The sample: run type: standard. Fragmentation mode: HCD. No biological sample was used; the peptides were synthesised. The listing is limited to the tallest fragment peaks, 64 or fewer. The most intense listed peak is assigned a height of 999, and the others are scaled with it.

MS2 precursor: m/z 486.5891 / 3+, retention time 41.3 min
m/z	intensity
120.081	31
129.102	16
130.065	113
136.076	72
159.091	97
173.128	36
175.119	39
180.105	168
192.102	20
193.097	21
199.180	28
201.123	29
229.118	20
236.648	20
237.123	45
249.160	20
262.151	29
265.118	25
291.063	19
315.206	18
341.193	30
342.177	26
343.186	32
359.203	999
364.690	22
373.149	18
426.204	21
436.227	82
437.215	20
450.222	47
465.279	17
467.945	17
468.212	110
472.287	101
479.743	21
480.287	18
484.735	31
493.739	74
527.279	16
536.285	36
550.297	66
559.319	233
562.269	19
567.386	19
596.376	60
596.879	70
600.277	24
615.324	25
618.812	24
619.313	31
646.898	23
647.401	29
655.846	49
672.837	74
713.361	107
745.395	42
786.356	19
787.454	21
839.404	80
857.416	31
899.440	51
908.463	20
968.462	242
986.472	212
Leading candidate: LDAHLYWSIPSR - 0.99
Modified residues: none
Share of listed intensity explained: 69%
Neutral mass: 1456.745 Da
Stretches of unproven order: A3-H4
Fragment assignments: immonium Y at 136.076, immonium W at 159.091, y1 at 175.119, y3 2+ at 180.105, a2 at 201.123, b2 at 229.118, y4 2+ at 236.648, y2 at 262.151, y3-H2O at 341.193, y3-NH3 at 342.177, y3 at 359.203, y6-NH3 2+ at 364.690, b4 at 437.215, b7 2+ at 450.222, y4 at 472.287, b8-H2O 2+ at 484.735, b8 2+ at 493.739, b5 at 550.297, y5 at 559.319, y10 2+ at 615.324, y11 2+ at 672.837, b6 at 713.361, y6 at 745.395, b7 at 899.440, y7 at 908.463, b8-H2O at 968.462, b8 at 986.472